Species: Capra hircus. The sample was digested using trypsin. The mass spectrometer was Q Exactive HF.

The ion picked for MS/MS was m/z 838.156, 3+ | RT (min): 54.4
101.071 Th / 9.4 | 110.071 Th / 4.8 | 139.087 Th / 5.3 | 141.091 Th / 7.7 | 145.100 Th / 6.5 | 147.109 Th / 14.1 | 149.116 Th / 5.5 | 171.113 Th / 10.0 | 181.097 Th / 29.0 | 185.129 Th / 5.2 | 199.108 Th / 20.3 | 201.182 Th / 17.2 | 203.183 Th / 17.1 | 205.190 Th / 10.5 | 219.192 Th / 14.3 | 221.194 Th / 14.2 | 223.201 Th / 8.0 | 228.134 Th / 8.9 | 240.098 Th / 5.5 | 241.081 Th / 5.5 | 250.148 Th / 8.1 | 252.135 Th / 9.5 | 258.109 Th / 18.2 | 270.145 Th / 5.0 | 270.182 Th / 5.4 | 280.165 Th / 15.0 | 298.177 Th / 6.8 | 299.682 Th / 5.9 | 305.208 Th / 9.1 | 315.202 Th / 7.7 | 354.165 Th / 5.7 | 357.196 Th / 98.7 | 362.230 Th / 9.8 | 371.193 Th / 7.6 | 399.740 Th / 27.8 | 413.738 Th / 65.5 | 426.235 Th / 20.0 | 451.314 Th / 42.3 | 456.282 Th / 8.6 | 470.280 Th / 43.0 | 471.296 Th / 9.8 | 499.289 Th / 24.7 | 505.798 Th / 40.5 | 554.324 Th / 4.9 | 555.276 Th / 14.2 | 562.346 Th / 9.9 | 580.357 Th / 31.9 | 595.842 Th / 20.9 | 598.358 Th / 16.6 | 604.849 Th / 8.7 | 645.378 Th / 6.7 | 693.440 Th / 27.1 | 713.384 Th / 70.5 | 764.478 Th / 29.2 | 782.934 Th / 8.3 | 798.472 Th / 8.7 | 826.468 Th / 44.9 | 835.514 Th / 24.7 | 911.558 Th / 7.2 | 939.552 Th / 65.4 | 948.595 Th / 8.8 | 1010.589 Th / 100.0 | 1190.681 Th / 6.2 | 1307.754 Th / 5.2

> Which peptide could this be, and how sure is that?
1. [+304.2054]-GHVDILAPTVQELAALEK[+304.2054] - high

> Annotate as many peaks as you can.
Imm-Q	101.071
Imm-H	110.071
PT-28 internal	171.113
PT-18 internal	181.097
LA internal	185.129
PT internal	199.108
VQ internal	228.134
QE-18 internal	240.098
b2^2	250.148
APT-18 internal	252.135
QE internal	258.109
APT internal	270.145
b3^2	299.682
cleaved tag	305.208
b4^2	357.196
b1	362.230
QEL internal	371.193
b5^2	413.738
PTVQ internal	426.235
y1	451.314
b6^2	470.280
a2	471.296
b2	499.289
b7^2	505.798
b8^2	554.324
PTVQE internal	555.276
y2-18	562.346
y2	580.357
b9-18^2	595.842
b3	598.358
b9^2	604.849
b10-18^2	645.378
y3	693.440
b4	713.384
y4	764.478
b12^2	782.934
a5	798.472
b5	826.468
y5	835.514
a6	911.558
b6	939.552
y6	948.595
b7	1010.589
b9-18	1190.681
b10	1307.754

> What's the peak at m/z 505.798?
The m/z 505.798 peak is b7^2, meaning the first 7 residues (GHVDILA), charge 2+.

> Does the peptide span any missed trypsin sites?
No missed cleavages.

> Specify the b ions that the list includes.
b1, b2, b3, b4, b5, b6, b7, b8, b9, b10 and b12.

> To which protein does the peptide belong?
ATP-dependent RNA helicase (DDX1, A0A452E6Q6), residues 703 to 720; number of other genes with the same peptide: 2.